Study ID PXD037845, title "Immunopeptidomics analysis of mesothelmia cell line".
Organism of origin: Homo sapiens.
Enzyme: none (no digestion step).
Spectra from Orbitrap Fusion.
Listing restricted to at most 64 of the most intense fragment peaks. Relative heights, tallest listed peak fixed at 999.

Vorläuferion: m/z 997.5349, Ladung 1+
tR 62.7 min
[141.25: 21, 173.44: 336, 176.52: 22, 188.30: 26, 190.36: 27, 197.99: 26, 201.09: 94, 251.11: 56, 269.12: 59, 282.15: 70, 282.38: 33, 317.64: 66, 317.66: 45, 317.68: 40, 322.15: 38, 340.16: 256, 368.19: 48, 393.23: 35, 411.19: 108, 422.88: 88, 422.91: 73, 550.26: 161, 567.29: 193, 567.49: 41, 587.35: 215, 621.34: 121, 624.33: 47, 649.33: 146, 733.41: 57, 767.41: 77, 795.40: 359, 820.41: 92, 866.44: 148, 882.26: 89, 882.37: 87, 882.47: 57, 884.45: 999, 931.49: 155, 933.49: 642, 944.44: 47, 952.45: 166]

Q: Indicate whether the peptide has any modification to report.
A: Yes. Present: cyclisation to pyroglutamate on the N-terminus.

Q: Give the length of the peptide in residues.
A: 9 residues.

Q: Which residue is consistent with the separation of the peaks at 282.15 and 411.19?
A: The difference is 129.04, which corresponds to glutamate (E), residue mass 129.04.

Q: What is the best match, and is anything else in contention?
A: (pyro)-QVAERVEAL
How sure: high, 99%

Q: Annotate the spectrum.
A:
m/z 282.15: b3
m/z 411.19: b4
m/z 550.26: b5-NH3
m/z 567.29: b5
m/z 587.35: y5
m/z 649.33: b6-NH3
m/z 767.41: a7
m/z 795.40: b7
m/z 866.44: b8

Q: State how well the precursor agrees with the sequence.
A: Using the theoretical m/z of 997.5313, one obtains an error of +3.6 ppm.

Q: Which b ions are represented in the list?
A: b3, b4, b5, b7 and b8.

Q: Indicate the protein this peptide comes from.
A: Guanine nucleotide-binding protein subunit beta-5 (GNB5, O14775), residues 82 to 90.